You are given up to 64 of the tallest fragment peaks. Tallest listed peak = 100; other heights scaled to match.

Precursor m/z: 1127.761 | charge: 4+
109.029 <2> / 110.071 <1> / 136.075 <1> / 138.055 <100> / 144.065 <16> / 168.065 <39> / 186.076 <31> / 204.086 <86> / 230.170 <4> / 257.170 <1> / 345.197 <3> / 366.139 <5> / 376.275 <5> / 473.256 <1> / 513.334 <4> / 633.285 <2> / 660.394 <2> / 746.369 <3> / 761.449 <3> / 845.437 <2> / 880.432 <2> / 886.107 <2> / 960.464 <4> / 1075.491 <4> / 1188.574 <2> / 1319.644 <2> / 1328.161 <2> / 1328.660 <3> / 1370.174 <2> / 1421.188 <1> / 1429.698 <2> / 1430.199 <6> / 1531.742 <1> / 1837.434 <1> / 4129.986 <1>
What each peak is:
* 376.28 = y1 +K[TMT6plex]
* 513.33 = y2 +H
* 257.17 = y2(2+)
* 761.45 = y4 +TF
* 345.20 = b1 +[TMT6plex]-D
* 473.26 = b2 +Q
* 633.29 = b3 +C[Carbamidomethyl]
* 746.37 = b4 +I
* 845.44 = b5 +V
* 960.46 = b6 +D
* 1075.49 = b7 +D
* 1188.57 = b8 +I
* 138.06 = oxonium HexNAc fragment
* 144.07 = oxonium HexNAc fragment
* 168.07 = oxonium HexNAc-2H2O
* 186.08 = oxonium HexNAc-H2O
* 204.09 = oxonium HexNAc
* 366.14 = oxonium HexHexNAc
* 1328.16 = Y0(2+)
* 1429.70 = Y1(2+)
* 110.07 = H immonium
* 136.08 = Y immonium
* 230.17 = tag ion
* 1328.66 = Y0(2+) M+1
* 1430.20 = Y1(2+) M+1
ID: [TMT6plex]-DQC[Carbamidomethyl]IVDDITYNVNDTFHK[TMT6plex] plus an N-glycan near 1851 Da; its composition is open, taking the precursor as the M+2 isotope peak
Estimated confidence: 90%
Not ruled out: n/a
Observed mass: 4507.015 Da

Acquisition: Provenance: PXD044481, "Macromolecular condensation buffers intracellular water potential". Origin (species): Mus musculus. Sample details: material: primary lung fibroblasts; tmt channels: control, hypoosmotic, hyperosmotic, low temperature, high temperature (duplicates) mixed in one run. The peptides result from digestion with trypsin. The peptide ions were fragmented by HCD; the mass spectrometer was Q Exactive.